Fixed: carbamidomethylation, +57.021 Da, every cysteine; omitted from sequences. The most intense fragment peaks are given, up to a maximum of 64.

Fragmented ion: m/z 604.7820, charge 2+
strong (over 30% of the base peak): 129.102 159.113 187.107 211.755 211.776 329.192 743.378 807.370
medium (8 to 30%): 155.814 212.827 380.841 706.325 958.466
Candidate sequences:
1. VSGGTTTEM[+15.9949]PGR, 90%
Theoretical neutral mass: 1207.5503 Da
Precursor error: -0.7 ppm
Explained intensity: 44%
Order not fixed by the main ion series: V1-S2, G3-T5, T7-M9, P10-R12
Ion assignments: y3 +PGR = 329.192; y6 +TEM[+15.9949] = 706.325; y7 +T = 807.370; b2 +VS = 187.107; a2 = 159.113

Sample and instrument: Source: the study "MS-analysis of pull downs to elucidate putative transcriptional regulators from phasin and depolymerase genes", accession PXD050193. Sampled organism(s): Cupriavidus necator H16. Sample conditions: strain: Re2058/pCB113 (derived from H16); material: promoter pull-down eluate from crude protein extract; medium: mineral salts medium with canola oil and urea; treatment: promoter DNA pull-down. The proteins were cleaved with trypsin. MS instrument: Q Exactive HF. Charge deconvolution was applied to those fragments whose charge was readable.